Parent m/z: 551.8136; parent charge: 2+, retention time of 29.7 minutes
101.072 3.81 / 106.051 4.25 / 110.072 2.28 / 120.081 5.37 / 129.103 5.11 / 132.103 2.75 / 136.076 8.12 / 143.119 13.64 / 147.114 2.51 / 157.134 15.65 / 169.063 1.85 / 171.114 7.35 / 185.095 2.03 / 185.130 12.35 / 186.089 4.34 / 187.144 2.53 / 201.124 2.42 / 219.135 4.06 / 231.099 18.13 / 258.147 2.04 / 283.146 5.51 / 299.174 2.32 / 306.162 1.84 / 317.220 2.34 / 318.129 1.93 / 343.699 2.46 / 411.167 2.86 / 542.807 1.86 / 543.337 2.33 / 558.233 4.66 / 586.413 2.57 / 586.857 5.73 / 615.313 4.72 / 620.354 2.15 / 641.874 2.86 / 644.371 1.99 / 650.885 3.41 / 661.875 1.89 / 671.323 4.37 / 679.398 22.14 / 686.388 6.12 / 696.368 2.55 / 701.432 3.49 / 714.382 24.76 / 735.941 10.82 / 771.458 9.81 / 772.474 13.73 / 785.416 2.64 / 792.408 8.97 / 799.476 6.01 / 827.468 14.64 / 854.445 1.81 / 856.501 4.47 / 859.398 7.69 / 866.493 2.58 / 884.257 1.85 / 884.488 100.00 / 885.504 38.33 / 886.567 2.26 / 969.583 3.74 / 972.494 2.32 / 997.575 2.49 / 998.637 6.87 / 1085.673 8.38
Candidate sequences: {"ERIESVLGIS": "99%"}
Modifications: none | Mass error: +8.8 ppm | Explained intensity: 37% | From protein: Phenylacetate-coenzyme A ligase (SAMN02745219_02953, A0A1M6KRF4) | Residues: 396-405 | Residues the ladder does not order: E1-S5
Fragment assignments:
101.072 3.81 "?" / 106.051 4.25 "y1" / 110.072 2.28 "?" / 120.081 5.37 "?" / 129.103 5.11 "?" / 132.103 2.75 "?" / 136.076 8.12 "?" / 143.119 13.64 "?" / 147.114 2.51 "?" / 157.134 15.65 "?" / 169.063 1.85 "?" / 171.114 7.35 "?" / 185.095 2.03 "?" / 185.130 12.35 "?" / 186.089 4.34 "?" / 187.144 2.53 "?" / 201.124 2.42 "y2-H2O" / 219.135 4.06 "y2" / 231.099 18.13 "?" / 258.147 2.04 "y3-H2O" / 283.146 5.51 "?" / 299.174 2.32 "?" / 306.162 1.84 "?" / 317.220 2.34 "?" / 318.129 1.93 "?" / 343.699 2.46 "?" / 411.167 2.86 "?" / 542.807 1.86 "prec-H2O(2+)" / 543.337 2.33 "?" / 558.233 4.66 "?" / 586.413 2.57 "?" / 586.857 5.73 "?" / 615.313 4.72 "b5" / 620.354 2.15 "?" / 641.874 2.86 "?" / 644.371 1.99 "?" / 650.885 3.41 "?" / 661.875 1.89 "?" / 671.323 4.37 "?" / 679.398 22.14 "?" / 686.388 6.12 "a6" / 696.368 2.55 "b6-H2O" / 701.432 3.49 "?" / 714.382 24.76 "b6" / 735.941 10.82 "?" / 771.458 9.81 "?" / 772.474 13.73 "?" / 785.416 2.64 "?" / 792.408 8.97 "?" / 799.476 6.01 "a7" / 827.468 14.64 "b7" / 854.445 1.81 "?" / 856.501 4.47 "?" / 859.398 7.69 "?" / 866.493 2.58 "?" / 884.257 1.85 "?" / 884.488 100.00 "b8" / 885.504 38.33 "?" / 886.567 2.26 "?" / 969.583 3.74 "a9" / 972.494 2.32 "?" / 997.575 2.49 "b9" / 998.637 6.87 "?" / 1085.673 8.38 "?"

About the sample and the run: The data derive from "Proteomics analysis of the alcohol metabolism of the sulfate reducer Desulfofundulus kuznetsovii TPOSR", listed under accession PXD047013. Sample origin: Desulfofundulus sp. TPOSR. Experimental condition: strain: TPOSR (DSM 110707); genome: GCF_011393055.1; material: cells; treatment: methanol (20 mM) as electron donor; time: mid-exponential phase. Digestion was done with trypsin. For these measurements the instrument was Orbitrap Exploris 480 and fragmentation was done by HCD.